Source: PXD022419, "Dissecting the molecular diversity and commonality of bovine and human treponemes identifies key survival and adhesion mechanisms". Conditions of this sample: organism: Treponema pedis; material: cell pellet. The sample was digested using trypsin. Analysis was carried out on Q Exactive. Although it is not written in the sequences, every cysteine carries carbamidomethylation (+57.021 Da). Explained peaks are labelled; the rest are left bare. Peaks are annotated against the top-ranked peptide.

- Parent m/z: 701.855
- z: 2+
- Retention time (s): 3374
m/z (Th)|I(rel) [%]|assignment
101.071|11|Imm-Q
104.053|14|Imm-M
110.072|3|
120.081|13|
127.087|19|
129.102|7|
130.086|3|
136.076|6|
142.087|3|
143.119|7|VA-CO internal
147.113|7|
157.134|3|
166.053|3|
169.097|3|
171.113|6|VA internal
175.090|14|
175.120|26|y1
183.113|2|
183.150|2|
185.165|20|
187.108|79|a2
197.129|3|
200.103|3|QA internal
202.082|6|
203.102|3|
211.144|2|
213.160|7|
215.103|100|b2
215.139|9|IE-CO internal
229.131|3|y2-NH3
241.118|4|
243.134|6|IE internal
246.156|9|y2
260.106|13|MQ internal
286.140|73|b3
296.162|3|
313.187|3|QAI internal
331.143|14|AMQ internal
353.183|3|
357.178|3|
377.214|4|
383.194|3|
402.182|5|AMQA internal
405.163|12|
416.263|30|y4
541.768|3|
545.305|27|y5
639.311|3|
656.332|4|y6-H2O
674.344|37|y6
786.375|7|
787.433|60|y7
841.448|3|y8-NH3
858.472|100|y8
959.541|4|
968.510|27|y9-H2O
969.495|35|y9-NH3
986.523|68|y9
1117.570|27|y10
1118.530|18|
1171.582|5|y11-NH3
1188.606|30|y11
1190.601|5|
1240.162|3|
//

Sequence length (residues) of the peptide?
Its length is 13 residues.

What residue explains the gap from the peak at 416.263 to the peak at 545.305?
The spacing of 129.042 matches glutamate (E), whose residue mass is 129.043.

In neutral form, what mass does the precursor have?
Using (m/z − 1.00728) × 2, the mass is 1401.695 Da.

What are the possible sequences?
DVAMQAIEEGLAR
Estimated confidence: secure, 99%

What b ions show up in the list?
b2 and b3.